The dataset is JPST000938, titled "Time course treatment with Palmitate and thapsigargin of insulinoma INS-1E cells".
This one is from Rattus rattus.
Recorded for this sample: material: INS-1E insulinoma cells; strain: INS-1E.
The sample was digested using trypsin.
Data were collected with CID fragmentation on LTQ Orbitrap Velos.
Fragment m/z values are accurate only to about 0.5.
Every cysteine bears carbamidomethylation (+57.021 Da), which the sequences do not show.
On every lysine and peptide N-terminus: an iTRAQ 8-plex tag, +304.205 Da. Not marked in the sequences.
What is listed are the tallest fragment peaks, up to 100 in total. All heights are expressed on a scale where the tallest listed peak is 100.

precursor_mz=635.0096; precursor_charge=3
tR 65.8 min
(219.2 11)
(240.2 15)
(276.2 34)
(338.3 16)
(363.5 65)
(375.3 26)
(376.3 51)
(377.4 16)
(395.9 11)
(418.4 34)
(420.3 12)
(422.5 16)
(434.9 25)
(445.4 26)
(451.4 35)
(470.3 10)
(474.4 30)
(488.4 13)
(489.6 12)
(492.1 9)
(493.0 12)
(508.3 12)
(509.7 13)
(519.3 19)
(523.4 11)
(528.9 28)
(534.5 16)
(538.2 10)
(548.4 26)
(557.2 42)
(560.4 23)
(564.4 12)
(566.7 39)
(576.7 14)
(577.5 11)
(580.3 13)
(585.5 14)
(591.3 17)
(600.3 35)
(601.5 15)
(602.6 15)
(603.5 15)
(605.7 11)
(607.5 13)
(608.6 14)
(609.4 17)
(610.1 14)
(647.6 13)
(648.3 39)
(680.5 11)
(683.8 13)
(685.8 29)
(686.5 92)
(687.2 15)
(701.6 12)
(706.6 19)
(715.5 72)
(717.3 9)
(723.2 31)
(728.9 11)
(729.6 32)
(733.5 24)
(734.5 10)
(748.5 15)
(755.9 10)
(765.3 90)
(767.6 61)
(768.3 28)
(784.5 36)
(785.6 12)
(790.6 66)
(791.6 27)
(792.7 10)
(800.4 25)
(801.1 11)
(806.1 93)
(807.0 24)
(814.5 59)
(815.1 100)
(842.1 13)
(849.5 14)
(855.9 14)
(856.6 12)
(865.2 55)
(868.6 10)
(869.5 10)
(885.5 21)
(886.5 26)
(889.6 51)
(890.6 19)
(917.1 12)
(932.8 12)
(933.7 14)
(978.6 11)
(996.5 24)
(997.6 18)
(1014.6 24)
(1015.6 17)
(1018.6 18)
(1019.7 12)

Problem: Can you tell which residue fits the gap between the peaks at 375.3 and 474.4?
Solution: The spacing of 99.1 matches valine (V), whose residue mass is 99.1.

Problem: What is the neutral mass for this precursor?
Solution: In daltons, 1902.007, from (m/z − 1.00728) × 3.

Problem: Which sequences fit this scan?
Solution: LTVDGVETYM(+15.99)VVTR
Confidence in the match: 99%

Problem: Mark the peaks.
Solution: 276.2 = y2, 375.3 = y3, 418.4 = b1, 474.4 = y4, 519.3 = b2, 557.2 = y9 2+, 560.4 = b8 2+, 715.5 = b10 2+ or b4-H2O, 733.5 = b4, 734.5 = b4 iso1, 765.3 = b11 2+, 784.5 = y6, 785.6 = y6 iso1, 790.6 = b5, 791.6 = b5 iso1, 814.5 = b12 2+, 865.2 = b13 2+, 885.5 = y7, 889.6 = b6, 890.6 = b6 iso1, 1014.6 = y8, 1015.6 = y8 iso1, 1018.6 = b7, 1019.7 = b7 iso1

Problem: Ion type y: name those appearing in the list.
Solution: y2, y3, y4, y6, y7, y8 and y9.

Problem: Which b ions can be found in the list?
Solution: b1, b2, b4, b5, b6, b7, b8, b11, b12 and b13.

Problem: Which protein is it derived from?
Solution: Phosphatidylinositol 5-phosphate 4-kinase type-2 beta (Pip4k2b, O88377, Rattus norvegicus), residues 189 to 202.

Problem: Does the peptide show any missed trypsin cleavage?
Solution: No missed sites.